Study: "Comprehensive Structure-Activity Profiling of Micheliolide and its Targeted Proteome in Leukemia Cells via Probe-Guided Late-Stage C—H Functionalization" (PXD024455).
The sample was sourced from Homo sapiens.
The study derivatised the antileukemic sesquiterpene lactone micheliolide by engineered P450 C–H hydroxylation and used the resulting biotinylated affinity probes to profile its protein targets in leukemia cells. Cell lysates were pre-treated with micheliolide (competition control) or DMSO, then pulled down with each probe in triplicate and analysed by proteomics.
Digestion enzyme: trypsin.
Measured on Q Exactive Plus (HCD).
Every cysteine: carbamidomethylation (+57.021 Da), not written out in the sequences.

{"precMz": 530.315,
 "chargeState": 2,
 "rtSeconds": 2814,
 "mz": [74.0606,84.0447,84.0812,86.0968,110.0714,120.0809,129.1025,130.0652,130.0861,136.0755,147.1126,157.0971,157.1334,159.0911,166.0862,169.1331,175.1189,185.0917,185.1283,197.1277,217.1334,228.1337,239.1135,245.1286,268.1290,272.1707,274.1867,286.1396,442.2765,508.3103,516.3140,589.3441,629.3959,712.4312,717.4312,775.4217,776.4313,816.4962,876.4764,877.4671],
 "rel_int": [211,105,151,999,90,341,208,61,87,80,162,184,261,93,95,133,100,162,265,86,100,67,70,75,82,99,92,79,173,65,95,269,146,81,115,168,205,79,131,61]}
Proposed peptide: ALVM(ox)LLEVR
Certainty: almost certain
Also possible: n/a
Theoretical neutral mass: 1058.6158 Da
Intensity explained: 38%
Cleavages seen: 6 of 8
Order not shown by the fragments: A1-L2, L6-E7
Peaks accounted for:
* 84.04 = imm E-18
* 86.10 = imm L/I
* 157.13 = a2
* 175.12 = y1
* 185.13 = b2
* 274.19 = y2
* 516.31 = y4
* 629.40 = y5
* 712.43 = y6-64
* 776.43 = y6